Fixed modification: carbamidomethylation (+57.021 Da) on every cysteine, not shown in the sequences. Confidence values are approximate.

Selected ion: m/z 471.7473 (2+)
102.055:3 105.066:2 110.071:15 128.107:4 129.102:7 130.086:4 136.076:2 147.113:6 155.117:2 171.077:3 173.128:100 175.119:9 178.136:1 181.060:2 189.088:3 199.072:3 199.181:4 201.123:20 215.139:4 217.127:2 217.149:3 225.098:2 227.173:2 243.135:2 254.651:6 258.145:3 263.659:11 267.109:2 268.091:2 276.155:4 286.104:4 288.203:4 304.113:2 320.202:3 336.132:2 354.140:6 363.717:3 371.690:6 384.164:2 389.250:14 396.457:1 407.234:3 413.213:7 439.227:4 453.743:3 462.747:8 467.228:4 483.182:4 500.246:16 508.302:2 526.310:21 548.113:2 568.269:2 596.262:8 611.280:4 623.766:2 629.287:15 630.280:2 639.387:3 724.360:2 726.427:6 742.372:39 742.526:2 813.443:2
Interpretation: SIIESHEK
Assignment confidence: very strong, 99%
Formula: C40H67N11O15 | Calculated mass: 941.4818 Da | Error: -1.9 ppm | Backbone bonds with an ion: 6 of 7 | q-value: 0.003 | Stretches of unproven order: S1-I2
Annotated peaks: imm E (102.055), imm H (110.071), y1-H2O+ (129.102), y1-NH3+ (130.086), y1+ (147.113), a2+ (173.128), internal II-CO (199.181), b2+ (201.123), internal IE-CO (215.139), internal SH (225.098), internal II (227.173), internal IE (243.135), y2-H2O+ (258.145), internal HE (267.109), y2+ (276.155), internal ESH-H2O (336.132), internal ESH (354.140), y6++ (371.690), y3+ (413.213), parent-H2O++ (462.747), internal IESH (467.228), internal ESHE (483.182), y4+ (500.246), y5-H2O+ (611.280), y5+ (629.287), y6-H2O+ (724.360), y6+ (742.372)

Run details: The material is from Anncaliia algerae. Spores germinated 2 h at 20 °C; polar tubes sonicated and purified by centrifugation; proteins extracted (total SDS/DTT, SDS, or sequential SDS then DTT), trypsin digested; nano-LC C18, Q Exactive HF-X, data-dependent acquisition, Mascot search. Proteins were digested with trypsin. Fragment ions were generated by HCD.